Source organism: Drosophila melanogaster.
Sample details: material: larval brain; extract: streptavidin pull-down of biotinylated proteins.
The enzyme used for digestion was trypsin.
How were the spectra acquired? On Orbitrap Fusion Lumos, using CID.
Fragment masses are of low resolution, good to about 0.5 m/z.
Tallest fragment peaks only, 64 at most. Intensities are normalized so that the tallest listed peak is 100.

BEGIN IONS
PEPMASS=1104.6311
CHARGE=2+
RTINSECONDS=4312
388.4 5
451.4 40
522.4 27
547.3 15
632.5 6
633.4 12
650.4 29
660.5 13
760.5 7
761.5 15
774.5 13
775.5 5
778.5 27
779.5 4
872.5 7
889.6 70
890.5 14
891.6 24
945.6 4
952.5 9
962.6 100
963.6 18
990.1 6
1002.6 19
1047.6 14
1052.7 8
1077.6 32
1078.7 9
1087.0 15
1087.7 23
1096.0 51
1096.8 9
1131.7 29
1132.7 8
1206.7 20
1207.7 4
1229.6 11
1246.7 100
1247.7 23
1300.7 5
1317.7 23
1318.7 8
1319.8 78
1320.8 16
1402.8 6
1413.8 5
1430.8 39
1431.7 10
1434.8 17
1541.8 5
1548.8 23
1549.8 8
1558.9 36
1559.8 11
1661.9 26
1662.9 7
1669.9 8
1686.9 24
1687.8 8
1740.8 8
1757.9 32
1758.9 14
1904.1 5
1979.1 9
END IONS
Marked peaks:
* 451.4 = y1
* 522.4 = y2
* 547.3 = b2
* 633.4 = y3-NH3
* 650.4 = y3
* 660.5 = b3
* 760.5 = y4-H2O
* 761.5 = y4-NH3
* 774.5 = b4
* 775.5 = b4 isotope
* 778.5 = y4
* 779.5 = y4 isotope
* 872.5 = b5-NH3
* 889.6 = b5
* 890.5 = b5 isotope
* 891.6 = y5
* 945.6 = y6-NH3
* 962.6 = y6
* 963.6 = y6 isotope
* 1002.6 = b6
* 1047.6 = y13++
* 1077.6 = y7
* 1078.7 = y7 isotope
* 1096.0 = p-H2O++
* 1131.7 = b7
* 1132.7 = b7 isotope
* 1206.7 = y8
* 1207.7 = y8 isotope
* 1229.6 = b8-NH3
* 1246.7 = b8
* 1247.7 = b8 isotope
* 1300.7 = b9-NH3
* 1317.7 = b9
* 1318.7 = b9 isotope
* 1319.8 = y9
* 1320.8 = y9 isotope
* 1402.8 = a10
* 1413.8 = b10-NH3
* 1430.8 = b10
* 1431.7 = b10 isotope
* 1434.8 = y10
* 1541.8 = b11-NH3
* 1548.8 = y11
* 1549.8 = y11 isotope
* 1558.9 = b11
* 1559.8 = b11 isotope
* 1661.9 = y12
* 1662.9 = y12 isotope
* 1669.9 = b12-NH3
* 1686.9 = b12
* 1687.8 = b12 isotope
* 1740.8 = b13-NH3
* 1757.9 = b13
* 1758.9 = b13 isotope
Sequence: NK(+304.21)LNDLEDALQQAK(+304.21)
Reliability: 99%
Molecular formula: C83[13C]14H164N22[15N]4O31; Monoisotopic mass: 2207.2407 Da; Explained intensity: 92%; Bonds covered: 13 of 13; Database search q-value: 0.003; Source protein: Keratin, type II cytoskeletal 1 (KRT1, P04264); Protein's organism: Homo sapiens; Observed mass: 2207.248 Da; Order not fixed by the main ion series: none